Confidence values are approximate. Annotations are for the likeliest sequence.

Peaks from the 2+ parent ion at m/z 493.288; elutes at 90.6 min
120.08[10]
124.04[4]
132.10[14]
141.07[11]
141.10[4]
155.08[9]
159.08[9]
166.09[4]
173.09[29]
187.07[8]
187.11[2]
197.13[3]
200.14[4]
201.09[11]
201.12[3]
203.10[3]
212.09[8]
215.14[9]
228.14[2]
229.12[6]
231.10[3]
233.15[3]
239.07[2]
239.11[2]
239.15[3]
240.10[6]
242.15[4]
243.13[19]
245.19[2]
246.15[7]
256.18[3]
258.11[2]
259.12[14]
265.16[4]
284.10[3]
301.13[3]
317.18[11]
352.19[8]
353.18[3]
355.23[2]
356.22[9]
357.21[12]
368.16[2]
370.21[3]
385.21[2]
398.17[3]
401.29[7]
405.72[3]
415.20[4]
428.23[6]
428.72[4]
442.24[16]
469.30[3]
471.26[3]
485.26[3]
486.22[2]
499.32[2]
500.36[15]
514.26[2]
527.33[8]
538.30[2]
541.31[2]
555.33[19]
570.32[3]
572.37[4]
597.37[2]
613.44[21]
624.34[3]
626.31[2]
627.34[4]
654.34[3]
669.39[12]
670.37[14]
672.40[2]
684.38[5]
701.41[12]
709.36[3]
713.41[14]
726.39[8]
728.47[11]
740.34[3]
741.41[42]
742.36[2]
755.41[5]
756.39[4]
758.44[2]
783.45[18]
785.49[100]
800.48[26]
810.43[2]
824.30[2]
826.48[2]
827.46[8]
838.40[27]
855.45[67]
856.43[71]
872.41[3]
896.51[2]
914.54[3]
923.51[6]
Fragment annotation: y1+ (132.10), y2+ (245.19), y3+ (401.29), y4+ (500.36), y5+ (613.44), y6+ (728.47), y7+ (785.49), y8+ (914.54), b2+ (201.09), b3+ (258.11), b5+ (486.22), y8-H2O+ (896.51), b3-H2O+ (240.10), a2+ (173.09), int. GDLV (385.21)
Call: AEGDLVRLL (confident, 99%)
Intensity explained: 25% | Backbone bonds with an ion: 8 of 8 | Taxon: Homo sapiens | Order taken from the database: none

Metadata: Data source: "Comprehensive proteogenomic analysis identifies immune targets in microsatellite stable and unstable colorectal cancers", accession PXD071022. Sample from Homo sapiens. Sample details: material: primary tumor tissue (large intestine); clinical group: colorectal adenocarcinoma; extract: HLA class I peptides (W6/32 immunoprecipitation). Measurement was carried out with no protease digestion. Acquisition instrument: Orbitrap Ascend.